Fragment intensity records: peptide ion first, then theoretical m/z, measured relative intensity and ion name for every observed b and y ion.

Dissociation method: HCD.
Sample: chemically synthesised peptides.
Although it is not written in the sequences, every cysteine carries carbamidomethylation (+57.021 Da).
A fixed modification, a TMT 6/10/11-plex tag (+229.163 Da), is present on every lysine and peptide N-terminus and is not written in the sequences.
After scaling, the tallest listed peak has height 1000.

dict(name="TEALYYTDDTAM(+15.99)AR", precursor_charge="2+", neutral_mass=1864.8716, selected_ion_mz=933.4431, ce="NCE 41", x=np.array([175.119, 246.156, 331.218, 460.260, 531.298, 565.276, 644.382, 680.303, 807.445, 970.508, 1071.556, 1186.583, 1301.610]), abundance=np.array([550, 300, 360, 940, 1000, 40, 910, 10, 540, 120, 30, 60, 60]), annotation=["y1", "y2", "b1", "b2", "b3", "y5", "b4", "y6", "b5", "b6", "b7", "b8", "b9"])

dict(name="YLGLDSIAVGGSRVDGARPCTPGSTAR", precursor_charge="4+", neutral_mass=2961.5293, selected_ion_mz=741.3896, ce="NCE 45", x=np.array([175.119, 246.156, 294.659, 347.204, 393.234, 434.236, 473.724, 482.237, 491.257, 506.318, 551.775, 563.339, 588.310, 601.296, 615.804, 634.318, 673.318, 676.423, 689.358, 722.852, 724.703, 791.450, 849.388, 857.442, 866.975, 878.482, 895.486, 901.440, 906.467, 931.004, 946.441, 991.566, 1062.603]), abundance=np.array([930, 100, 30, 50, 640, 50, 40, 10, 80, 300, 30, 590, 600, 20, 680, 30, 60, 310, 150, 40, 100, 1000, 140, 50, 160, 800, 40, 20, 40, 40, 610, 150, 160]), annotation=["y1", "y2", "y6^2+", "y3", "b1", "y4", "y9^2+", "y14^3+", "y5", "b2", "y10^2+", "b3", "y6", "y18^3+", "y12^2+", "y19^3+", "y13^2+", "b4", "y7", "y14^2+", "y22^3+", "b5", "y8", "y26^3+", "b15^2+", "b6", "b16^2+", "y18^2+", "b25^3+", "b17^2+", "y9", "b7", "b8"])

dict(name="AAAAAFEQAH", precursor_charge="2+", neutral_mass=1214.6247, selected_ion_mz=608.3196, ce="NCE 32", x=np.array([156.077, 227.114, 301.207, 355.172, 372.244, 443.282, 484.215, 514.319, 585.356, 631.283, 732.424, 861.467, 915.432, 989.525, 1060.562]), abundance=np.array([1000, 330, 60, 50, 50, 100, 30, 190, 480, 10, 260, 320, 10, 260, 240]), annotation=["y1", "y2", "b1", "y3", "b2", "b3", "y4", "b4", "b5", "y5", "b6", "b7", "y9", "b8", "b9"])

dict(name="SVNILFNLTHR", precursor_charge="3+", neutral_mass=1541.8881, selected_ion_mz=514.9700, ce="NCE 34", x=np.array([175.119, 263.658, 312.178, 317.202, 320.680, 394.214, 413.226, 416.271, 450.756, 526.310, 530.314, 640.353, 643.398, 756.482, 787.421, 900.505, 903.550, 1017.593]), abundance=np.array([120, 20, 70, 30, 30, 80, 240, 120, 40, 170, 1000, 460, 1000, 310, 730, 120, 40, 30]), annotation=["y1", "y4^2+", "y2", "b1", "y5^2+", "y6^2+", "y3", "b2", "y7^2+", "y4", "b3", "y5", "b4", "b5", "y6", "y7", "b6", "b7"])